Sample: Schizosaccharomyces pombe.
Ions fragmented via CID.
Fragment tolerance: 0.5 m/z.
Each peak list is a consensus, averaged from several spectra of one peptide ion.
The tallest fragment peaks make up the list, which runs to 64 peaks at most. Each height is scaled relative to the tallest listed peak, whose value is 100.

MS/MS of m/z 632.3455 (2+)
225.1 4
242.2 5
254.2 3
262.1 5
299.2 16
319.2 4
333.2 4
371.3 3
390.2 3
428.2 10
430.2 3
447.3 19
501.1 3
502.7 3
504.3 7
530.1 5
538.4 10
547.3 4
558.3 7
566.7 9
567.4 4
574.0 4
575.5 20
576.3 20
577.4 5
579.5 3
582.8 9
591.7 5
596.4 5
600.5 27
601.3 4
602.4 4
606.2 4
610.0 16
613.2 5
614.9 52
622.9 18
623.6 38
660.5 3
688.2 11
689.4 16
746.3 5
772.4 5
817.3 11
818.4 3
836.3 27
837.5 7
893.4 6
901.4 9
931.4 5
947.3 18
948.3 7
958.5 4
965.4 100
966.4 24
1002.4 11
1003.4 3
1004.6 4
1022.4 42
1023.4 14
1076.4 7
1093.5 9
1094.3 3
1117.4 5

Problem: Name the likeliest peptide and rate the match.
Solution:
#1 IKGENM(ox)GSRKK | 0.99

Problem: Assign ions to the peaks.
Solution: 225.1 b2-NH3, 242.2 b2, 299.2 b3, 428.2 b4, 558.3 y5-NH3, 575.5 y5, 576.3 y10^2, 623.6 prec-H2O^2, 689.4 b6, 746.3 b7, 836.3 y7, 965.4 y8, 966.4 y8+i, 1004.6 y9-H2O, 1022.4 y9, 1023.4 y9+i, 1117.4 b10

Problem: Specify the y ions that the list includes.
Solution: y5, y7, y8, y9 and y10.